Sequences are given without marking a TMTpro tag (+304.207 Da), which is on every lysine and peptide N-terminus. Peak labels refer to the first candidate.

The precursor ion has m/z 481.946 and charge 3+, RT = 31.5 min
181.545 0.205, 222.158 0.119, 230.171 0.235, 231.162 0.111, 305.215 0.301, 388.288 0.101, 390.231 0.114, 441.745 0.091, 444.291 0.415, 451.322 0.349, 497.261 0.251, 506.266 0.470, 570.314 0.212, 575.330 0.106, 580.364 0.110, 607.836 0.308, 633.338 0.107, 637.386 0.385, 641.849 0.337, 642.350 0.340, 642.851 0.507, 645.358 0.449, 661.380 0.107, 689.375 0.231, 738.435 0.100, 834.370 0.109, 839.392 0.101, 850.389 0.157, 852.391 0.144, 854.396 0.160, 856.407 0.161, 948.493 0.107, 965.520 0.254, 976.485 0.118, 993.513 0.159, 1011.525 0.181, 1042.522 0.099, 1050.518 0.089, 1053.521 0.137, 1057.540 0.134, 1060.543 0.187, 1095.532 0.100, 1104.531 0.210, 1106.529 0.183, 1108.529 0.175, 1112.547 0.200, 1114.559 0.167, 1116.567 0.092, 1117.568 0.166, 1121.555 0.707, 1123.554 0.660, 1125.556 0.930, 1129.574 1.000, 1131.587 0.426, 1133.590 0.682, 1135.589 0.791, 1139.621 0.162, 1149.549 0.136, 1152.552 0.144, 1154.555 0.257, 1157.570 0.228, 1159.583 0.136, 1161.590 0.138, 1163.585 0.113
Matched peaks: 231.162 = b(1)²⁺, 305.215 = intact tag, 451.322 = y(1), 497.261 = b(6)²⁺, 575.330 = b(2)-NH3, 580.364 = y(2), 637.386 = y(3), 689.375 = b(3)-NH3, 738.435 = y(4), 965.520 = a(6), 976.485 = b(6)-NH3, 993.513 = b(6)
Best hit: RMNTGEK, fairly high, 90%
Molecular formula: C48[13C]14H108N14[15N]4O18S
Monoisotopic mass: 1442.8161 Da
Bonds covered: 5 of 6
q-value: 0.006
Source protein: Syntaxin-binding protein 1 (Stxbp1, O08599)
Residues: 315-321

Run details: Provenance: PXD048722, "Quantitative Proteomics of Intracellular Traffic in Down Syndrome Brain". Derived from Mus musculus. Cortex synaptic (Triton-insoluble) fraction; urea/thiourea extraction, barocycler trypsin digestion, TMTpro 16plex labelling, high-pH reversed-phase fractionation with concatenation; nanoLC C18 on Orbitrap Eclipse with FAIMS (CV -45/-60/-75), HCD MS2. The sample: strain: Ts65Dn x B6C3F1 offspring; material: cerebral cortex synaptic fraction; extract: Triton-insoluble synaptic fraction. The sample was digested using trypsin.